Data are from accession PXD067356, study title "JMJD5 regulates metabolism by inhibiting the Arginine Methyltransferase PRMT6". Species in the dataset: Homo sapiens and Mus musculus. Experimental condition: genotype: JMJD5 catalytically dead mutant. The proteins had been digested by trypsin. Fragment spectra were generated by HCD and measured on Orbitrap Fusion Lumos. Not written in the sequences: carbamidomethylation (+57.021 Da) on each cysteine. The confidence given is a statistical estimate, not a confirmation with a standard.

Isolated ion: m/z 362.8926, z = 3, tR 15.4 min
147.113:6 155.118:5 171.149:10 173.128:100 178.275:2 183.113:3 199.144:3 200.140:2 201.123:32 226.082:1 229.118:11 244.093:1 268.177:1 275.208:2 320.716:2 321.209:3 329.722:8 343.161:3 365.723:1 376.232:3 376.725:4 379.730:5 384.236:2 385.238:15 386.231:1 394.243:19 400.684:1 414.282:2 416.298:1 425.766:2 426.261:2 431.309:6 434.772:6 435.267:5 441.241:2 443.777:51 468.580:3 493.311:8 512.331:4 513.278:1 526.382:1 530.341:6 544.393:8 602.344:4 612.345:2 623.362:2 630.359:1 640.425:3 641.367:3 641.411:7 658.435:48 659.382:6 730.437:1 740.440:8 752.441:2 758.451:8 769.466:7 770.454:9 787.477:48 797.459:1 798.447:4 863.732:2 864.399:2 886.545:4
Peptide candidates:
1. TVVENIRKK | firm, 99%
PTMs: none | Calculated monoisotopic mass: 1085.6557 Da | Mass error: +0.3 ppm | Share of listed intensity explained: 82% | Cleavages seen: 8 of 8 | Protein: Nuclear pore complex protein Nup107 (NUP107, P57740) | Residues: 638-646 | Organism: Homo sapiens | Measured neutral mass: 1085.656 Da | Order taken from the database: none
Fragment assignments: 147.113: y1, 275.208: y2, 431.309: y3, 544.393: y4, 658.435: y5, 329.722: y5++, 787.477: y6, 394.243: y6++, 886.545: y7, 443.777: y7++, 493.311: y8++, 201.123: b2, 414.282: y3-NH3, 526.382: y4-H2O, 641.411: y5-NH3, 321.209: y5-NH3++, 769.466: y6-H2O, 770.454: y6-NH3, 385.238: y6-H2O++, 434.772: y7-H2O++, 435.267: y7-NH3++, 183.113: b2-H2O, 173.128: a2, 171.149: int. VV-CO, 199.144: int. VV, 226.082: int. EN-H2O, 229.118: int. VE, 244.093: int. EN, 343.161: int. VEN, 384.236: int. NIR, 512.331: int. NIRK, 513.278: int. ENIR